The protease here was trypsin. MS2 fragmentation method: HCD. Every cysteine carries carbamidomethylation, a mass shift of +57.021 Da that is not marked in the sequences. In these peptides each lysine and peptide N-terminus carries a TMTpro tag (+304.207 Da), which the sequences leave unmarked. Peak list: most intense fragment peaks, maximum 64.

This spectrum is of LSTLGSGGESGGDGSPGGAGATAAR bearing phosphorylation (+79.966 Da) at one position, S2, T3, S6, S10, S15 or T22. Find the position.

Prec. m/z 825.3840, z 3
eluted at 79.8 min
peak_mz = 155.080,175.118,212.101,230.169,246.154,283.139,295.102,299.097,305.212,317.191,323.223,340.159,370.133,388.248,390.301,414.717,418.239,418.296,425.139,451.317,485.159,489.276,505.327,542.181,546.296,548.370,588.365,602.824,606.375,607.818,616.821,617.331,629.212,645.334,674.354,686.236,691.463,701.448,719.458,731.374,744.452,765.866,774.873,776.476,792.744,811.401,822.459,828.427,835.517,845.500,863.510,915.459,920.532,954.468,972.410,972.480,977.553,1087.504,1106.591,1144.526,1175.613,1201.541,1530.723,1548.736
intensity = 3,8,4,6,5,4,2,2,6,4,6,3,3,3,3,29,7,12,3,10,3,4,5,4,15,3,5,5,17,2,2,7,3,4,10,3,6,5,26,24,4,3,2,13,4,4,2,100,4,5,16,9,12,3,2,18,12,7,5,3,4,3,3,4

Modification site S10, peptide LSTLGSGGES(+79.97)GGDGSPGGAGATAAR. Modification at S10 explains b6+ at 863.510, b7+ at 920.532 and b8+ at 977.553; modification at S6 does not. y11+ at 915.459, y12+ at 972.480 and y13+ at 1087.504: consistent with S10, not with S15. The evidence from b3+ at 606.375, b4+ at 719.458 and b6+ at 863.510 fits S10 and not T3.

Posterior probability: 99%
Assignments: internal PG (155.080) | y1+ (175.118) | internal PGG (212.101) | y2+ (246.154) | internal PGGA (283.139) | cleaved tag (305.212) | y3+ (317.191) | internal PGGAG (340.159) | a1+ (390.301) | y10++ (414.717) | y4+ (418.239) | b1+ (418.296) | y5+ (489.276) | b2+ (505.327) | y6+ (546.296) | b3-H2O+ (588.365) | b3+ (606.375) | y7+ (617.331) | y8+ (674.354) | a4+ (691.463) | b4-H2O+ (701.448) | b4+ (719.458) | y9+ (731.374) | b5+ (776.476) | y10-NH3+ (811.401) | y10+ (828.427) | a6+ (835.517) | b6-H2O+ (845.500) | b6+ (863.510) | y11+ (915.459) | b7+ (920.532) | y12-H2O+ (954.468) | y12+ (972.480) | b8+ (977.553) | y13+ (1087.504) | b9+ (1106.591) | y14+ (1144.526) | b10-H3PO4+ (1175.613) | y15+ (1201.541) | b15-H3PO4+ (1548.736)